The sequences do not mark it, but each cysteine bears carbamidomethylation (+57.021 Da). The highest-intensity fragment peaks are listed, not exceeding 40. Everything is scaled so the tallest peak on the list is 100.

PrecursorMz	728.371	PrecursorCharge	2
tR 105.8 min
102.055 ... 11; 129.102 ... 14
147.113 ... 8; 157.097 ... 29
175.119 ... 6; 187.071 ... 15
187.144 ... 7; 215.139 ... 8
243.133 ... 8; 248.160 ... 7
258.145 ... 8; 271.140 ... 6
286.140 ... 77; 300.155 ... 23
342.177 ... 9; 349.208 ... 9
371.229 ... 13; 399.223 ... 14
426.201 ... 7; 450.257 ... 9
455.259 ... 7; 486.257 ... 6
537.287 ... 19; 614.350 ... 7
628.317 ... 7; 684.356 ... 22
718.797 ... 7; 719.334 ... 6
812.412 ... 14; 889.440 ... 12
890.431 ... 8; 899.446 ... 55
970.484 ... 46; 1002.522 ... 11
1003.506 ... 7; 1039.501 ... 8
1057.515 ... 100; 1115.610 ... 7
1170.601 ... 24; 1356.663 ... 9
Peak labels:
mz,ion
147.11,y1
248.16,y2
349.21,y3
450.26,y4
537.29,y5
684.36,y6
812.41,y7
899.45,y8
970.48,y9
1057.52,y10
1170.60,y11
1356.66,y13
157.10,b2
286.14,b3
399.22,b4
486.26,b5
1039.50,y10-H2O
129.10,a2
258.15,a3
371.23,a4
187.07,int. GE
215.14,int. EL-CO
243.13,int. EL
300.16,int. GEL
102.06,imm(E)
Ranking:
- VGELSASQFSTTTK: almost certain, 99%
Calculated mass: 1454.7253 Da | Explained intensity: 83% | Order taken from the database: none
Probably co-isolated: AAAGALITNTNSQPK (2+, m/z 728.89): b4 271.14, b5 342.18, b6 455.26, y8 889.44, y9 1002.52, y10 1115.61

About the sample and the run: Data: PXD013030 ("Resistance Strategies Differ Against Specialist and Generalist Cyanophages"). The study examines how naturally resistant marine Synechococcus cyanobacteria resist infection by specialist and generalist cyanophages, and whether resistance acts outside the cell (blocking entry) or inside it (arrest during infection). Proteomics was run on cyanobacterial cultures infected with cyanophages, plus an uninfected culture. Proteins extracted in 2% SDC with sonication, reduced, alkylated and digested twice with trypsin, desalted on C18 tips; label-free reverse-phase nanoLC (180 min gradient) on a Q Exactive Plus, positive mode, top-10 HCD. The sample: organism: Synechococcus; treatment: uninfected. Protease used: trypsin. The spectra were recorded with HCD fragmentation.